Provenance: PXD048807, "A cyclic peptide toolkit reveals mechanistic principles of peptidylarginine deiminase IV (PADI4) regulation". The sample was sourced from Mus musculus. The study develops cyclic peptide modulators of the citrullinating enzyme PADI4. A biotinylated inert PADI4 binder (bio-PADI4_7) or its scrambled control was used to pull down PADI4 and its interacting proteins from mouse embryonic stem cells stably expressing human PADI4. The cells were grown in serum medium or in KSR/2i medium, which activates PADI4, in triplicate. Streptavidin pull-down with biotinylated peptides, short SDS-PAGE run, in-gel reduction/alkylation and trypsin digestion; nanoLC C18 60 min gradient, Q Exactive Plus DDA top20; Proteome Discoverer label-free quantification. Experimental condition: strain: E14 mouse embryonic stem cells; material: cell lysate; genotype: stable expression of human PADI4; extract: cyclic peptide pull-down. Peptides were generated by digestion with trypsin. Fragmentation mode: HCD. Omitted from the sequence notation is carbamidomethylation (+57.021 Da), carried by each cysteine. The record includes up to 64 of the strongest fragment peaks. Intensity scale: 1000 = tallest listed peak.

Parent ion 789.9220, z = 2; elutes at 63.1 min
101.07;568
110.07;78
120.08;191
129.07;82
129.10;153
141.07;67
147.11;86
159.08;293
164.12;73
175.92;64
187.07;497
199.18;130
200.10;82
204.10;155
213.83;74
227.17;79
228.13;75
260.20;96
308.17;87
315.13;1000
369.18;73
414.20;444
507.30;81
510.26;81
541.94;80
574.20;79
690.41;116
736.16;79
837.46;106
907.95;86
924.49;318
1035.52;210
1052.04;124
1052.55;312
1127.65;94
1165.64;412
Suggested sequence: DAQVLQSFSETLLK (prob. 99%)
Modified residues: none | Mass error: -0.4 ppm | Backbone bonds with an ion: 9 of 13 | Protein: Tubulin-specific chaperone D (Tbcd, Q8BYA0) | Position in protein: 1018-1031 | Species: Mus musculus | Residues whose order the peaks leave open: D1-A2, S9-L12
Peak annotations:
- imm(Q), 101.07
- imm(F), 120.08
- y1-18, 129.10
- y1, 147.11
- a2, 159.08
- b2, 187.07
- internal-LL-28, 199.18
- internal-AQ, 200.10
- internal-LL, 227.17
- internal-QV, 228.13
- y2, 260.20
- b3, 315.13
- b4, 414.20
- b5-17, 510.26
- y6, 690.41
- y7, 837.46
- y8, 924.49
- y9-17, 1035.52
- y9, 1052.55
- y10, 1165.64